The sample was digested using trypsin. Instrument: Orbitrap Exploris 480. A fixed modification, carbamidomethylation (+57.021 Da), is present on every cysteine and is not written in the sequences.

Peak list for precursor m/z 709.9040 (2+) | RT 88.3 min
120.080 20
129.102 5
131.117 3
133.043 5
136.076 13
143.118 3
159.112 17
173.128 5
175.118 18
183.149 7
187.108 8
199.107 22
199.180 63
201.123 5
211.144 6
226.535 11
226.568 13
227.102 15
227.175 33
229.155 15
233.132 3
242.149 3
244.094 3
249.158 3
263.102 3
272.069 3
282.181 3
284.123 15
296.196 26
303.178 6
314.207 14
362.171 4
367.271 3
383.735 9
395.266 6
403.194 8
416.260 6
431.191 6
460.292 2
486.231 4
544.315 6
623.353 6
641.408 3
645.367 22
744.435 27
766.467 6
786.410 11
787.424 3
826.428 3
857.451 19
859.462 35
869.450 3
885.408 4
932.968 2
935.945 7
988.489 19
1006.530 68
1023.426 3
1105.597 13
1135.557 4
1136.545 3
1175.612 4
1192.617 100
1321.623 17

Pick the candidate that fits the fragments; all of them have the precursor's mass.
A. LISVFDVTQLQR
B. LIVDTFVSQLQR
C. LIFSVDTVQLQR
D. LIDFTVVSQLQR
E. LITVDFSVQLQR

Result: A, LISVFDVTQLQR.

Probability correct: 0.99
Assignments: 120.080 imm F, 159.112 int. SV-28, 173.128 int. IS-28, 175.118 y1, 187.108 int. SV, 199.180 a2, 201.123 int. IS, 227.175 b2, 242.149 int. QL, 263.102 int. FD, 296.196 b3-18, 303.178 y2, 314.207 b3, 362.171 int. VFD, 395.266 b4-18, 416.260 y3, 544.315 y4, 645.367 y5, 744.435 y6, 859.462 y7, 1006.530 y8, 1105.597 y9, 1175.612 y10-17